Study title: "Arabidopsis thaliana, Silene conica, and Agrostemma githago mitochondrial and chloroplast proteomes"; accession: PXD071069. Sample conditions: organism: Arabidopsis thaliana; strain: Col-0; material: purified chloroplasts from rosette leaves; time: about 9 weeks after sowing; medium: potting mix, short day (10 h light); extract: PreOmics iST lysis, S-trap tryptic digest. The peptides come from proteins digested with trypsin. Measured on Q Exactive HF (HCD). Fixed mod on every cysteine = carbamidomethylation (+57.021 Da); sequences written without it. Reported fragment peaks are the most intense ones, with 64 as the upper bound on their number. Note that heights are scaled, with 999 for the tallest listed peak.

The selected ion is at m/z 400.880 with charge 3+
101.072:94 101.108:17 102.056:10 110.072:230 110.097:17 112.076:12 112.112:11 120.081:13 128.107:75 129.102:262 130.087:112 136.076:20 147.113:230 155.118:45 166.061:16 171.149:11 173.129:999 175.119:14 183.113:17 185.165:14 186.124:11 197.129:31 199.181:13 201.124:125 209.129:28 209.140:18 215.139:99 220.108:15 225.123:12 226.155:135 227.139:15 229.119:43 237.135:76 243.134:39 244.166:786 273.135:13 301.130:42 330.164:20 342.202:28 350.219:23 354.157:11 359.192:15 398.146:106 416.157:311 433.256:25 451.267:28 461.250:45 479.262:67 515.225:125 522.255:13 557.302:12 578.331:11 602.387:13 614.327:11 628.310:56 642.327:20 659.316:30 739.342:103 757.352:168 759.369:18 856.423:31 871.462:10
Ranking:
* TVEIVHYDPK (confident)
PTMs: none
Formula: C55H85N13O17
Theoretical neutral mass: 1199.6186 Da
Bonds covered: 7 of 9
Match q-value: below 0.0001
Order taken from the database: T1-V2, I4-V5
Labelled peaks:
| m/z | ion |
|---|---|
| 147.113 | y1 |
| 244.166 | y2 |
| 359.192 | y3 |
| 522.255 | y4 |
| 659.316 | y5 |
| 871.462 | y7 |
| 201.124 | b2 |
| 330.164 | b3 |
| 129.102 | y1-18 |
| 130.087 | y1-17 |
| 226.155 | y2-18 |
| 227.139 | y2-17 |
| 183.113 | b2-18 |
| 173.129 | a2 |
| 209.140 | int VH-28 |
| 215.139 | int EI-28 |
| 225.123 | int EI-18 |
| 229.119 | int VE |
| 237.135 | int VH |
| 243.134 | int EI |
| 273.135 | int HY-28 |
| 301.130 | int HY |
| 342.202 | int VEI |
| 350.219 | int IVH |
| 416.157 | int HYD |
| 479.262 | int EIVH |
| 515.225 | int VHYD |
| 101.108 | imm. K |
| 102.056 | imm. E |
| 110.072 | imm. H |
| 136.076 | imm. Y |